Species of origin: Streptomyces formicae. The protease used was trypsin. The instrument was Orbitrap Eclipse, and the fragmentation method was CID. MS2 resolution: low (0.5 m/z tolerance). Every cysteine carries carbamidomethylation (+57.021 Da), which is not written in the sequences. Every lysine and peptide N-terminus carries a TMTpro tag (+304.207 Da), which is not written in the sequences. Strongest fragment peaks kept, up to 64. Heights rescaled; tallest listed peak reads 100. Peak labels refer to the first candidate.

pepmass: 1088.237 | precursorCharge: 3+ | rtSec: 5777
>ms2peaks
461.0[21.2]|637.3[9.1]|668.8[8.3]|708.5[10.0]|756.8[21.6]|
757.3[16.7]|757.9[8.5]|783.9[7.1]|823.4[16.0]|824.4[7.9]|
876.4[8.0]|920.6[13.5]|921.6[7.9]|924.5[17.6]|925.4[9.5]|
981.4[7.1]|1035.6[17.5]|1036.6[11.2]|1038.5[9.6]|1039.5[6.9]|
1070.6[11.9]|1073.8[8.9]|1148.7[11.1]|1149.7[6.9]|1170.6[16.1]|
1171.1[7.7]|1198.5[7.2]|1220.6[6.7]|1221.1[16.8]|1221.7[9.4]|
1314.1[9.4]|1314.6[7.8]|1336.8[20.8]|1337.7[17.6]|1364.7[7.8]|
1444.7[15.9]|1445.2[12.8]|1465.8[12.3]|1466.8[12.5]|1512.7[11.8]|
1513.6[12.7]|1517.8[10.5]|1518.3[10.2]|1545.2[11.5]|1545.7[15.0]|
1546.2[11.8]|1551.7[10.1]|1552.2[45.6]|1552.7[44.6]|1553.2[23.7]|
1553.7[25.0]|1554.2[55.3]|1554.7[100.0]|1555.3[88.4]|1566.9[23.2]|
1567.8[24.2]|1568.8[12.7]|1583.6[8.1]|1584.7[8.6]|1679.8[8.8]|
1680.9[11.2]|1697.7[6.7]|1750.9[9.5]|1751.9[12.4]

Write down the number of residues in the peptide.
24 residues in total.

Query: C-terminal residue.
It is arginine (R).

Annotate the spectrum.
708.5: y3 +TKR, 920.6: y5 +LV, 461.0: y5^2+, 1035.6: y6 +D, 1148.7: y7 +I, 1336.8: y9 +GM, 668.8: y9^2+, 1465.8: y10 +E, 1566.9: y11 +T, 1750.9: y13 +AL, 1221.1: y20^2+, 1314.1: y21^2+ +W, 1364.7: y22^2+ +T, 1444.7: y23^2+ +C, 637.3: b3 +ACT, 823.4: b4 +W, 924.5: b5 +T, 981.4: b6 +G, 1038.5: b7 +G, 1198.5: b8 +C, 1512.7: b11 +TNV, 756.8: b11^2+, 1583.6: b12 +A, 1545.2: b23^2+, 1170.6: a8 or y19^2+, 1679.8: y12 or b13-NH3, 824.4: b4 M+1, 921.6: y5 M+1, 925.4: b5 M+1, 1036.6: y6 M+1, 1039.5: b7 M+1, 1149.7: y7 M+1, 1337.7: y9 M+1, 1466.8: y10 M+1, 1513.6: b11 M+1, 1567.8: y11 M+1, 1584.7: b12 M+1, 1751.9: y13 M+1

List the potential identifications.
ACTWTGGCTNVALTEGMIDLVTKR (0.99)